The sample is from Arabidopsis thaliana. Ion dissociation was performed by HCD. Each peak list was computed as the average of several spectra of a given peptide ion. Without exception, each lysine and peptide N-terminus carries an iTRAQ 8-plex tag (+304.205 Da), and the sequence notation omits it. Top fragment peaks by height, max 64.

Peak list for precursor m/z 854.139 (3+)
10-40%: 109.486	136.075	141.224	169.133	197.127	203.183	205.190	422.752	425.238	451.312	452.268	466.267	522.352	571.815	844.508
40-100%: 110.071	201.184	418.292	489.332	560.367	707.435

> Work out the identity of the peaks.
y1 = 451.312 | y2 = 522.352 | b1 = 418.292 | b2 = 489.332 | b3 = 560.367 | b4 = 707.435 | b5++ = 422.752 | b6++ = 466.267 | b8-H2O++ = 571.815 | internal-PV-CO = 169.133 | internal-PV = 197.127 | internal-PVID = 425.238 | immonium H = 110.071 | immonium Y = 136.075

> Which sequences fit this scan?
* LAAFHSQTQPVIDYYAK (99%)

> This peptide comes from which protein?
Adenylate kinase 4 (ADK1, O82514), residues 205 to 221.

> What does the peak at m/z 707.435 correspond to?
m/z 707.435 is due to b4, that is, the first 4 residues (LAAF), charge 1+.